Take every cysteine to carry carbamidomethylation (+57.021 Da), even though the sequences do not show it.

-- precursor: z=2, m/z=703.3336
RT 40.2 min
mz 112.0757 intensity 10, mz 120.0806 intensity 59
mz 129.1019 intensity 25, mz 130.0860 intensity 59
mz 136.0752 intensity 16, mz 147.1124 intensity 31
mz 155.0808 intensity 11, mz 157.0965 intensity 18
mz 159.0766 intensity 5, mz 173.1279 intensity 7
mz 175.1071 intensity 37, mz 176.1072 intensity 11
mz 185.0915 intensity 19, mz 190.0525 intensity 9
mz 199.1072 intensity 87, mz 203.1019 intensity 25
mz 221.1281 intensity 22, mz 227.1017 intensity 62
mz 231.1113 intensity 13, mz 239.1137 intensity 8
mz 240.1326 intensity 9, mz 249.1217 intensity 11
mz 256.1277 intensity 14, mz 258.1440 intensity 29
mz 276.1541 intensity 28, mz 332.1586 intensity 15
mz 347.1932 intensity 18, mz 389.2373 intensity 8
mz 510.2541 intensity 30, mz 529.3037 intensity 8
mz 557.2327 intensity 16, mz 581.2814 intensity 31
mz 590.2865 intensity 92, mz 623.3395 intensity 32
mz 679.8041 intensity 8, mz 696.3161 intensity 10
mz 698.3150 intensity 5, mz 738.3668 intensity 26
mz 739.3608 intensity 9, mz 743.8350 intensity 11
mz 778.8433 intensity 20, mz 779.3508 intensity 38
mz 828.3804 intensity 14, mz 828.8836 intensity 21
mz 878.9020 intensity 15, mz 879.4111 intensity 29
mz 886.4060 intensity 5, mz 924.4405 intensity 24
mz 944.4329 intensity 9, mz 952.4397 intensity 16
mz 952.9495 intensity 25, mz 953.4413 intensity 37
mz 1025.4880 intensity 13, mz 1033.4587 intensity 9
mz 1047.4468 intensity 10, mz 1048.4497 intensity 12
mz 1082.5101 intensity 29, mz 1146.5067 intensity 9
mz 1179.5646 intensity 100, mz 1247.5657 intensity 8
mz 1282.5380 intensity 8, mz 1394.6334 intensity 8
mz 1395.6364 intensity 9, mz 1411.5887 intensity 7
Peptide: PEPGTWDSFLEK, probability 0.99
Modifications: none; Chemical formula: C65H92N14O21; Error: -2.5 ppm; Bond coverage: 9 of 11; Neutral mass: 1404.653 Da; Order taken from the database: P1-E2, S8-F9
Peak identities:
1179.5646	y10
590.2865	y10(2+)
199.1072	a2
227.1017	b2
130.0860	y1-NH3
120.0806	imm(F)
623.3395	y5
147.1124	y1
581.2814	y10-H2O(2+)
258.1440	y2-H2O
1082.5101	y9
276.1541	y2
738.3668	y6
129.1019	y1-H2O
924.4405	y7
557.2327	internal PGTWD
256.1277	internal PGT
1025.4880	y8
155.0808	internal PG
389.2373	y3
159.0766	internal GT

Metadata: The biological source of the sample is Homo sapiens. Fragment ions were generated by HCD.